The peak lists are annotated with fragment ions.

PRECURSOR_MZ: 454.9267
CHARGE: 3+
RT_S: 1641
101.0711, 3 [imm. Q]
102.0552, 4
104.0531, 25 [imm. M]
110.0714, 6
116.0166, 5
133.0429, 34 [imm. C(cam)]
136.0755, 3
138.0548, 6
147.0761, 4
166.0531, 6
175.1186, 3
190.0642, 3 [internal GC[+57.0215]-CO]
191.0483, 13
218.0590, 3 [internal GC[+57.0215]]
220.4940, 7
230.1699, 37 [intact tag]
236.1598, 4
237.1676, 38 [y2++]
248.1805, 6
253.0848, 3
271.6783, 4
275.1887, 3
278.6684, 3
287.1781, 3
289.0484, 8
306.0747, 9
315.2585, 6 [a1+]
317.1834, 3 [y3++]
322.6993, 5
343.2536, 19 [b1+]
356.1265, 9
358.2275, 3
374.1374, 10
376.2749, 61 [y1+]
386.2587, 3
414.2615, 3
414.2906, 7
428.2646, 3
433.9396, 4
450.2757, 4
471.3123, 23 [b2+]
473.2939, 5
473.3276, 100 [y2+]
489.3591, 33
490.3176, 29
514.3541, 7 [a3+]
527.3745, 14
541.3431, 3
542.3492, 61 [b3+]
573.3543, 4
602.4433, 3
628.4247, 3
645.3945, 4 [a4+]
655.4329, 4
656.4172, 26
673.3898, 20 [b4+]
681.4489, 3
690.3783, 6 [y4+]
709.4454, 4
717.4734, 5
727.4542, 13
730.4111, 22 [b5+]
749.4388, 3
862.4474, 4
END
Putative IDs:
1. [+229.1629]-LQAMGC[+57.0215]PK[+229.1629], 0.99
Formula: C53[13C]8H105N13[15N]2O15S2
Matched intensity: 61%

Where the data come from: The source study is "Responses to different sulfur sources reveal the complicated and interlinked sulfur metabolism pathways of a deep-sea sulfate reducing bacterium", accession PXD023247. The biological material was derived from Oceanidesulfovibrio marinus. Sample details: run type: fraction series; strain: CS1; material: cells. Proteins were subjected to digestion with trypsin. Data were collected with HCD fragmentation on Q Exactive Plus.